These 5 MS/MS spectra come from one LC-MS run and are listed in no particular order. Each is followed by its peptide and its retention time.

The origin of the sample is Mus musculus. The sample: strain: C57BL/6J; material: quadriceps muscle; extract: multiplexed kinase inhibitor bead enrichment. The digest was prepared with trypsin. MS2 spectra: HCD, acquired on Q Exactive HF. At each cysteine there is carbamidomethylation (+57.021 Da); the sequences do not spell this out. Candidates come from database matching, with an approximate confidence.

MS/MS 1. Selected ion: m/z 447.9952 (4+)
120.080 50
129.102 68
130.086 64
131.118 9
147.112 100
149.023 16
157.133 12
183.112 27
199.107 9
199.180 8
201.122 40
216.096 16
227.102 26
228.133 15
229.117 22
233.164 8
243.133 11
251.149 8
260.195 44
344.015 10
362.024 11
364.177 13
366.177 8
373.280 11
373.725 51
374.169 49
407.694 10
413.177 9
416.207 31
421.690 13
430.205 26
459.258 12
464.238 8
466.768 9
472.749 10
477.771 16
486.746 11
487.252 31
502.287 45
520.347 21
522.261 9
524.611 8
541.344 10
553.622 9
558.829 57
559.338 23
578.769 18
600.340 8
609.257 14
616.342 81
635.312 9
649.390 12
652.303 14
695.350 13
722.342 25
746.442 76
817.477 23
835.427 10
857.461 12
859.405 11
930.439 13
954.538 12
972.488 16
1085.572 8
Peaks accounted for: 120.080 (imm F); 129.102 (y1-H2O); 130.086 (y1-NH3); 147.112 (y1); 199.107 (internal PE-CO); 227.102 (internal PE); 228.133 (b2); 251.149 (internal HL); 260.195 (y2); 366.177 (internal DHL); 373.280 (y3); 373.725 (y6^2); 374.169 (internal PEF); 477.771 (y8^2); 486.746 (b8^2); 487.252 (internal PEFI); 520.347 (y4); 522.261 (b9^2); 600.340 (internal PEFII); 609.257 (b5); 635.312 (b11^2); 649.390 (y5); 722.342 (b6); 746.442 (y6); 817.477 (y7); 835.427 (b7); 954.538 (y8); 972.488 (b8)
Plausible peptides:
1. LNEDHLLHAPEFIIK (0.99)
Elution time: 73.3 minutes

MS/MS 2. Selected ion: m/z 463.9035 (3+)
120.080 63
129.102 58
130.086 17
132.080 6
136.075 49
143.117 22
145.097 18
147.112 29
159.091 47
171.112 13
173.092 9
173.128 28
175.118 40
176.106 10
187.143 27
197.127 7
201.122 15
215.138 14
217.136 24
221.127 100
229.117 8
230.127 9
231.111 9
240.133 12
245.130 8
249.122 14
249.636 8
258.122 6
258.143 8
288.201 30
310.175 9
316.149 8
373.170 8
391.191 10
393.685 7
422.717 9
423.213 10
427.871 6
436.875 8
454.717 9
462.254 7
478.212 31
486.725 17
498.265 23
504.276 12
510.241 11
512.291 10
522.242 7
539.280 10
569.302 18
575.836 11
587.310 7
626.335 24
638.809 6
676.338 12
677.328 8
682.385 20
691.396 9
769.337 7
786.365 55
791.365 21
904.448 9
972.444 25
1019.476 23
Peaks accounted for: 129.102 (y1-H2O); 130.086 (y1-NH3); 136.075 (imm Y); 143.117 (a2); 147.112 (y1); 171.112 (b2); 240.133 (b3-H2O); 258.143 (b3); 310.175 (y2); 316.149 (internal SID); 373.170 (internal GSID); 510.241 (y8^2); 539.280 (y4); 638.809 (y11^2); 676.338 (y5); 791.365 (y6); 904.448 (y7); 1019.476 (y8)
Plausible peptides:
1. LGSIDIDHTQYK (0.99)
Elution time: 45.6 minutes

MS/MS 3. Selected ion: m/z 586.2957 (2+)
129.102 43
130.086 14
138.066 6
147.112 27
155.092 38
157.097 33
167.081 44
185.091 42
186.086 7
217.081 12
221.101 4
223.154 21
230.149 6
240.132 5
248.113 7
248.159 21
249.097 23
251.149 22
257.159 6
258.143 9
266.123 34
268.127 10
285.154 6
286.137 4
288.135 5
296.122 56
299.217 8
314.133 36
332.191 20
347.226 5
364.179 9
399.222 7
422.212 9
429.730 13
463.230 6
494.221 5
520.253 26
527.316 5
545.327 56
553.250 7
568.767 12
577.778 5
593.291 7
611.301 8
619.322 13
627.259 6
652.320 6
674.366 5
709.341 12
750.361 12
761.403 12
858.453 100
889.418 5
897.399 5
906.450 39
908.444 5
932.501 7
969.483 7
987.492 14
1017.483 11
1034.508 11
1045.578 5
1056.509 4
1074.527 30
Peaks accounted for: 129.102 (y1-H2O); 130.086 (y1-NH3); 147.112 (y1); 157.097 (a2); 167.081 (b2-H2O); 185.091 (b2); 217.081 (internal SE); 230.149 (y2-H2O); 248.159 (y2); 286.137 (a3); 296.122 (b3-H2O); 314.133 (b3); 347.226 (y3); 399.222 (internal PTVT); 429.730 (y8^2); 527.316 (y5-H2O); 545.327 (y5); 577.778 (precursor-NH3^2); 611.301 (internal PSEPTV); 627.259 (b6); 674.366 (y6); 761.403 (y7); 858.453 (y8); 969.483 (y9-H2O); 987.492 (y9); 1056.509 (y10-H2O); 1074.527 (y10)
Plausible peptides:
1. PSEPSEPTVTK (0.99)
Elution time: 25.4 minutes

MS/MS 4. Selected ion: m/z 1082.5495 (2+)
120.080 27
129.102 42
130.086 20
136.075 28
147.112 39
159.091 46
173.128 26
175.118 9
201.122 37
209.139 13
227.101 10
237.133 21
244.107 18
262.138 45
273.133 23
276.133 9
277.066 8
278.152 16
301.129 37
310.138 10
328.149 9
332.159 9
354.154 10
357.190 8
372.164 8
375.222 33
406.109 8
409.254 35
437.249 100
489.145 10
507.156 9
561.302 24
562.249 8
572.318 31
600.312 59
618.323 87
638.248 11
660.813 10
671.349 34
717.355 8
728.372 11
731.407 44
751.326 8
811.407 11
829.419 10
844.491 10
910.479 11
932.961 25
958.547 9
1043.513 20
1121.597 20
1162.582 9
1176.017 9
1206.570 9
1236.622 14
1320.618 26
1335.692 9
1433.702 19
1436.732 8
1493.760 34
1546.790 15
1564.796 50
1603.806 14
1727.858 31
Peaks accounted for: 129.102 (y1-H2O); 130.086 (y1-NH3); 136.075 (imm Y); 147.112 (y1); 159.091 (imm W); 173.128 (a2); 201.122 (b2); 209.139 (internal VH-CO); 237.133 (internal VH); 244.107 (internal GW); 262.138 (y2); 273.133 (internal HY-CO); 301.129 (internal HY); 357.190 (internal IGW); 372.164 (internal HYA); 375.222 (y3); 409.254 (a4); 437.249 (b4); 561.302 (y4); 572.318 (a5); 600.312 (b5); 618.323 (y5); 660.813 (b12^2); 671.349 (b6); 717.355 (b13^2); 728.372 (b7); 731.407 (y6); 811.407 (b8-H2O); 829.419 (b8); 844.491 (y7); 910.479 (b9-H2O); 932.961 (y16^2); 1043.513 (b10); 1121.597 (y9); 1206.570 (b11); 1236.622 (y10); 1320.618 (b12); 1335.692 (y11); 1433.702 (b13); 1436.732 (y12); 1493.760 (y13); 1546.790 (b14); 1564.796 (y14); 1603.806 (b15); 1727.858 (y15)
Plausible peptides:
1. SLVHYAGTVDYNIIGWLDK (0.99)
Elution time: 111.8 minutes

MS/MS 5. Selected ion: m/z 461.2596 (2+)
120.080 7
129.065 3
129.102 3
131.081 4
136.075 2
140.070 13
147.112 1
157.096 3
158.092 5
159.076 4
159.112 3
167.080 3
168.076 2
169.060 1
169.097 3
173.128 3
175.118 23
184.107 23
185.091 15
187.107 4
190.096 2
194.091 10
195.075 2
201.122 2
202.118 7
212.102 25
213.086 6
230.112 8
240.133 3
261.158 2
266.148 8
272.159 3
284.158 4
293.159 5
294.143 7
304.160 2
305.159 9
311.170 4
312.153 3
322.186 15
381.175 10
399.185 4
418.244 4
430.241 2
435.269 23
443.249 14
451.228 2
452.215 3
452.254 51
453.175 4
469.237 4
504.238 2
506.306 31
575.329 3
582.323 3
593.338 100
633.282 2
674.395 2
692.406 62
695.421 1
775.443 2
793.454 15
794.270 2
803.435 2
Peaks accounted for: 120.080 (imm F); 131.081 (internal SA-CO); 158.092 (y1-NH3); 159.076 (internal SA); 159.112 (internal VS-CO); 169.097 (internal VS-H2O); 173.128 (internal TV-CO); 175.118 (y1); 187.107 (internal VS); 201.122 (internal TV); 202.118 (a2); 212.102 (b2-H2O); 213.086 (b2-NH3); 230.112 (b2); 261.158 (internal LF); 272.159 (internal SAL); 305.159 (y2-NH3); 311.170 (b3-H2O); 312.153 (b3-NH3); 322.186 (y2); 399.185 (b4-NH3); 418.244 (y3-NH3); 435.269 (y3); 452.254 (precursor-H2O^2); 469.237 (b5-H2O); 506.306 (y4); 575.329 (y5-H2O); 582.323 (b6-H2O); 593.338 (y5); 674.395 (y6-H2O); 692.406 (y6); 775.443 (y7-H2O); 793.454 (y7)
Plausible peptides:
1. QTVSALFR (0.99)
Elution time: 49.0 minutes